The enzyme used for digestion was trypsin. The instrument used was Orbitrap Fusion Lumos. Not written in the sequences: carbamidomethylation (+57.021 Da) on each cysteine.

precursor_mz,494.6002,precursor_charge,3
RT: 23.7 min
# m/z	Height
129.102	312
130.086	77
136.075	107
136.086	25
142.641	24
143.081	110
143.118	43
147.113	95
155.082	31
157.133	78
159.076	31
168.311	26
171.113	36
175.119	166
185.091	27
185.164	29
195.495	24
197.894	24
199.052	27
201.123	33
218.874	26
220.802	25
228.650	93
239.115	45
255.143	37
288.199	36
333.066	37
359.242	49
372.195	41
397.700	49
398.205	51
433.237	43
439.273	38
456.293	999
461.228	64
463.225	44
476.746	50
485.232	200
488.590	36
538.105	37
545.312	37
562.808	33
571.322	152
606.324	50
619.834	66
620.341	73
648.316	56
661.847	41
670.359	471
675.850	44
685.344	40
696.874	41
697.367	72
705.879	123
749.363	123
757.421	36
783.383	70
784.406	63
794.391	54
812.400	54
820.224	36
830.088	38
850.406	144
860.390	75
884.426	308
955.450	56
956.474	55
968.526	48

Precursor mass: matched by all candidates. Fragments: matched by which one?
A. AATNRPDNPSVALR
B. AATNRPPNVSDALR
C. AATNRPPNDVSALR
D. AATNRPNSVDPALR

Choose D, AATNRPNSVDPALR.

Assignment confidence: firm
Fragment matches:
175.12,y1
288.20,y2
359.24,y3
456.29,y4
228.65,y4^2+
571.32,y5
757.42,y7
968.53,y9
562.81,y10^2+
619.83,y11^2+
670.36,y12^2+
705.88,y13^2+
143.08,b2
812.40,b8
439.27,y4-NH3
661.85,y12-NH3^2+
696.87,y13-H2O^2+
697.37,y13-NH3^2+
794.39,b8-H2O
397.70,b8-H2O^2+
784.41,a8
488.59,precursor-H2O^3+
398.21,internal PNSV
620.34,y11^2+ M+1